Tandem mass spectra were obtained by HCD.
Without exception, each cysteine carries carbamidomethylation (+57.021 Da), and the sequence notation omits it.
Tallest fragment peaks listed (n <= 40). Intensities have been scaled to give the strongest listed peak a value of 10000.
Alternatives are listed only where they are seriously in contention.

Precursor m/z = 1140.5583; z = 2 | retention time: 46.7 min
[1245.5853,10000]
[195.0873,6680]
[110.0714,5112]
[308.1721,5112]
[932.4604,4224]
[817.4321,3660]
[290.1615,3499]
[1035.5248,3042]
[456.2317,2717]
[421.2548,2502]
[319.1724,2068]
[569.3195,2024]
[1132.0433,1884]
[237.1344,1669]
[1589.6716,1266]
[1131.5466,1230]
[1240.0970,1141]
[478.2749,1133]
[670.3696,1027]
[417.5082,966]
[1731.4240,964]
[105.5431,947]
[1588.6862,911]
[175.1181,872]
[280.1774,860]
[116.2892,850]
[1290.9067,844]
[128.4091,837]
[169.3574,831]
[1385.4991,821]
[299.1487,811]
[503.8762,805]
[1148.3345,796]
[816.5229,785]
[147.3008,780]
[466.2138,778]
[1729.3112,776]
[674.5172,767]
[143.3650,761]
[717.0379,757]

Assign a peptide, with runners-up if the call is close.
HGLLGTLNNDPTDDFTLHSGR [98%]

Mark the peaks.
immonium H	110.0714
y1	175.1181
b2	195.0873
a3	280.1774
b3-H2O	290.1615
b3	308.1721
y3	319.1724
b4	421.2548
y4	456.2317
b5	478.2749
y5	569.3195
y6	670.3696
y7	817.4321
y8	932.4604
b10	1035.5248
p-H2O^2	1131.5466
p-NH3^2	1132.0433
y11	1245.5853
y14	1588.6862